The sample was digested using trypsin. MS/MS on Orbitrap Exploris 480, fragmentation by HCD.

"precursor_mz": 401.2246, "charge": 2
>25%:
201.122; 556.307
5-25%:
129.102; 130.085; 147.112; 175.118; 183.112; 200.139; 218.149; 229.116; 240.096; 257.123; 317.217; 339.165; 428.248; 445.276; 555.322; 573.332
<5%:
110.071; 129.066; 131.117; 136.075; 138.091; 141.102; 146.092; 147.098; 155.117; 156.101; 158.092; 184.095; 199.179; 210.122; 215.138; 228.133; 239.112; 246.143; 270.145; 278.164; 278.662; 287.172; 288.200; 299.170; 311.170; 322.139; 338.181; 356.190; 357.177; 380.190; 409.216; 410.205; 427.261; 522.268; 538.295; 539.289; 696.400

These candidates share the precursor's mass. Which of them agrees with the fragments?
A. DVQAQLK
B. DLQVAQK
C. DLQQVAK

Selected: C, DLQQVAK. The counts of b and y ions that match are 1 for A, 6 for B and 8 for C.

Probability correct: 99%
Fragment assignments: y1 147.11 | y2 218.15 | y3 317.22 | y4 445.28 | y5 573.33 | y5^2 287.17 | b2 229.12 | b3 357.18 | y1-18 129.10 | y1-17 130.09 | y2-18 200.14 | y4-18 427.26 | y4-17 428.25 | y5-17 556.31 | b3-18 339.17 | a2 201.12 | internal QV 228.13 | internal QQ 257.12 | internal QVA 299.17 | internal QQV 356.19